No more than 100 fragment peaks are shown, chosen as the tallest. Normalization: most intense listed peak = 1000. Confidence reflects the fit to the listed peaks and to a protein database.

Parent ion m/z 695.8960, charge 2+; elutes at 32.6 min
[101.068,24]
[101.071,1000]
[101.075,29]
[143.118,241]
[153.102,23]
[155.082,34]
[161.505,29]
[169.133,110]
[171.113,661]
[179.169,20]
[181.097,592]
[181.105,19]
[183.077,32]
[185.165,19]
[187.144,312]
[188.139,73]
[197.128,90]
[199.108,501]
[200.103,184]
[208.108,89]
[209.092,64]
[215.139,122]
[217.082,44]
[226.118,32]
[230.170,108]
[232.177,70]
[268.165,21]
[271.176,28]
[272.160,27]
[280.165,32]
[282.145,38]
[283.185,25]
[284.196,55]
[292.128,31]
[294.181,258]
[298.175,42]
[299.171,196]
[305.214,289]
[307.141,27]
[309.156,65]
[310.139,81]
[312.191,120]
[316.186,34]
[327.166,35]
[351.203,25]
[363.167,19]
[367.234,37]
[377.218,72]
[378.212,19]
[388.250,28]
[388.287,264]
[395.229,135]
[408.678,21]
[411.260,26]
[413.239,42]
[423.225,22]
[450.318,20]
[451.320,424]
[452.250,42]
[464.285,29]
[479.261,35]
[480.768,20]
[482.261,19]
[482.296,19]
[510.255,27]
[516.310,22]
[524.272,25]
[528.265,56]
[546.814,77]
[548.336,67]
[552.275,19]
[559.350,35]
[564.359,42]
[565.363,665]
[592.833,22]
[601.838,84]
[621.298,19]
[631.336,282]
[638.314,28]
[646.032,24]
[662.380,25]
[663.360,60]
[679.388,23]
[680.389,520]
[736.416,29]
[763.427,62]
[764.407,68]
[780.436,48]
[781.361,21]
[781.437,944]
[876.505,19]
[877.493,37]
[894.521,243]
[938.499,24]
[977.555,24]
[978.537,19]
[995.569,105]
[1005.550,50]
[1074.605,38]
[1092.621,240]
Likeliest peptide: VAQPTITDNK[TMTpro], probability 99%
PTMs: a TMTpro tag on K10 | Formula: C54[13C]7H104N14[15N]2O20 | Monoisotopic mass: 1389.7788 Da | Mass error: -1.0 ppm | Matched intensity: 77% | Backbone bonds with an ion: 8 of 9 | Protein's organism: Homo sapiens | Neutral mass: 1389.777 Da | Order not shown by the fragments: V1-A2
Annotated peaks: {"immonium Q": 101.071, "a2": 143.118, "b2-H2O": 153.102, "b2": 171.113, "int PT-H2O": 181.097, "int TI-CO": 187.144, "int TI-H2O": 197.128, "int PT": 199.108, "int AQ": 200.103, "int TI": 215.139, "int TD": 217.082, "int QP": 226.118, "a3": 271.176, "b3-NH3": 282.145, "int PTI-H2O": 294.181, "int TIT-H2O": 298.175, "b3": 299.171, "tag ion": 305.214, "int QPT-H2O": 309.156, "int PTI": 312.191, "int TIT": 316.186, "int QPT": 327.166, "b4-H2O": 378.212, "int PTIT": 413.239, "y1": 451.320, "b5-H2O": 479.261, "int PTITD": 528.265, "y7^2": 546.814, "y2-NH3": 548.336, "y2": 565.363, "y8-H2O^2": 601.838, "y3-H2O": 662.380, "y3-NH3": 663.360, "y3": 680.389, "y4-H2O": 763.427, "y4-NH3": 764.407, "y4": 781.437, "y5-H2O": 876.505, "y5-NH3": 877.493, "y5": 894.521, "y6-H2O": 977.555, "y6-NH3": 978.537, "y6": 995.569, "y7-H2O": 1074.605, "y7": 1092.621}

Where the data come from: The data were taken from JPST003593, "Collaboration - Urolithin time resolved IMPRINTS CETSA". The sample derives from Homo sapiens. Time-resolved IMPRINTS-CETSA was used to profile changes in protein thermal stability and abundance in HEK293 cells treated with urolithin. Cells from three biological replicates treated with DMSO or urolithin for 30 min, 2 h, 6 h and 12 h were heated and multiplexed with TMT16 labels, and each multiplex was fractionated before LC-MS. Recorded for this sample: strain: HEK293; material: cells; fraction: 2. Enzymatic digestion was performed using trypsin. How were the spectra acquired? On Q Exactive, using HCD.